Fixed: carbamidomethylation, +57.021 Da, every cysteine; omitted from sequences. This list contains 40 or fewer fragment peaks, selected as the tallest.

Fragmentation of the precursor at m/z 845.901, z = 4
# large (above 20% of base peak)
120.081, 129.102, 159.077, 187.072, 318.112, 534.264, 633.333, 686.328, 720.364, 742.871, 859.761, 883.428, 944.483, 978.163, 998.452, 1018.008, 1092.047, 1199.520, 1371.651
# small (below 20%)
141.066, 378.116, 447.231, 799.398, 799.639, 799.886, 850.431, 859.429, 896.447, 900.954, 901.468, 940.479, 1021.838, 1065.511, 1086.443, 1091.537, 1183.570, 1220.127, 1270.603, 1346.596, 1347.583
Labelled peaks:
447.231: y(4)
534.264: y(5) +S
633.333: y(6) +V
720.364: y(7) +S
883.428: y(8) +Y
998.452: y(9) +D
1183.570: y(11) +GK
1270.603: y(12) +S
1371.651: y(13) +T
686.328: y(13) 2+
742.871: y(14) 2+ +I
850.431: y(16) 2+ +SK
900.954: y(17) 2+ +T
944.483: y(18) 2+ +S
1018.008: y(19) 2+ +F
1091.537: y(20) 2+ +F
859.429: y(24) 3+
978.163: y(27) 3+ +DLQ
1021.838: y(28) 3+ +M
1065.511: y(29) 3+ +M
187.072: b(2) +GE
318.112: b(3) +M
1086.443: b(10)
1199.520: b(11) +L
1346.596: b(12) +F
159.077: a(2)
378.116: internal-MMD
120.081: F immonium
859.761: y(24) 3+ isotope
1092.047: y(20) 2+ isotope
Putative peptide: GEMMDLQHGSLFFSTSKITSGKDYSVSANSR (high)
PTMs: none
Theoretical neutral mass: 3379.5813 Da
Protein: L-lactate dehydrogenase C chain (LDHC, P07864)
Protein positions: 60-90
Order taken from the database: G1-E2, D5-Q7, H8-S10, S16-K17, G21-K22, A28-R31

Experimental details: organism=Homo sapiens. Protease for the digest: trypsin. Fragmentation | HCD.